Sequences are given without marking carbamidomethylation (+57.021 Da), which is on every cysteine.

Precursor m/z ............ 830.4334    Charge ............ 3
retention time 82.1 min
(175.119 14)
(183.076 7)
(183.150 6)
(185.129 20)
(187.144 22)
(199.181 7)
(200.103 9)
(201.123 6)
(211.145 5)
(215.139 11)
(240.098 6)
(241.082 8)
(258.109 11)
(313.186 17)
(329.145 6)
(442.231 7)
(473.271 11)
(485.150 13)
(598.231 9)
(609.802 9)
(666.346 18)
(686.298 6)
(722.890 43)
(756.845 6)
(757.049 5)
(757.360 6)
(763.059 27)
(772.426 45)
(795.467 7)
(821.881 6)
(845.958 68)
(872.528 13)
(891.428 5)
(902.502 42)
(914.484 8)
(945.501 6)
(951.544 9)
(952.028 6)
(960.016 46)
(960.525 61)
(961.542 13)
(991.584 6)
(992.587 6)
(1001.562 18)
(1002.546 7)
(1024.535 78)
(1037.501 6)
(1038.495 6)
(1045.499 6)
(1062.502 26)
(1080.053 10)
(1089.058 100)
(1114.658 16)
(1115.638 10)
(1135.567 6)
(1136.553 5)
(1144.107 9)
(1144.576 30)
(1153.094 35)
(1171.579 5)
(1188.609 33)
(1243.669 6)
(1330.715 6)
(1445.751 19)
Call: IAQEEDLFVILRPGPYICAER, probability 0.70; else LAQEEDLFVLLRPGPYICAER, probability 0.30
Precursor neutral mass: 2488.278 Da
Peaks accounted for, taking the likeliest candidate:
(175.119 14) y1
(183.076 7) unassigned
(183.150 6) unassigned
(185.129 20) b2
(187.144 22) unassigned
(199.181 7) unassigned
(200.103 9) int AQ
(201.123 6) unassigned
(211.145 5) unassigned
(215.139 11) unassigned
(240.098 6) int QE-H2O
(241.082 8) unassigned
(258.109 11) int QE
(313.186 17) b3
(329.145 6) int AQE
(442.231 7) b4
(473.271 11) unassigned
(485.150 13) unassigned
(598.231 9) unassigned
(609.802 9) y10++
(666.346 18) y11++
(686.298 6) b6
(722.890 43) y12++
(756.845 6) unassigned
(757.049 5) unassigned
(757.360 6) unassigned
(763.059 27) unassigned
(772.426 45) y13++
(795.467 7) unassigned
(821.881 6) unassigned
(845.958 68) y14++
(872.528 13) unassigned
(891.428 5) unassigned
(902.502 42) y15++
(914.484 8) unassigned
(945.501 6) unassigned
(951.544 9) unassigned
(952.028 6) unassigned
(960.016 46) y16++
(960.525 61) y16++ M+1
(961.542 13) unassigned
(991.584 6) unassigned
(992.587 6) unassigned
(1001.562 18) unassigned
(1002.546 7) unassigned
(1024.535 78) y17++
(1037.501 6) unassigned
(1038.495 6) unassigned
(1045.499 6) unassigned
(1062.502 26) y9
(1080.053 10) y18-H2O++
(1089.058 100) y18++
(1114.658 16) unassigned
(1115.638 10) unassigned
(1135.567 6) unassigned
(1136.553 5) unassigned
(1144.107 9) unassigned
(1144.576 30) y19-NH3++
(1153.094 35) y19++
(1171.579 5) unassigned
(1188.609 33) y20++
(1243.669 6) unassigned
(1330.715 6) unassigned
(1445.751 19) unassigned

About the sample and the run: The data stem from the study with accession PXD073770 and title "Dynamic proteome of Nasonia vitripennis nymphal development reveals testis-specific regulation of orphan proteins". Sampled organism(s): Nasonia vitripennis. The enzyme used for digestion was trypsin. Instrument = Q Exactive HF.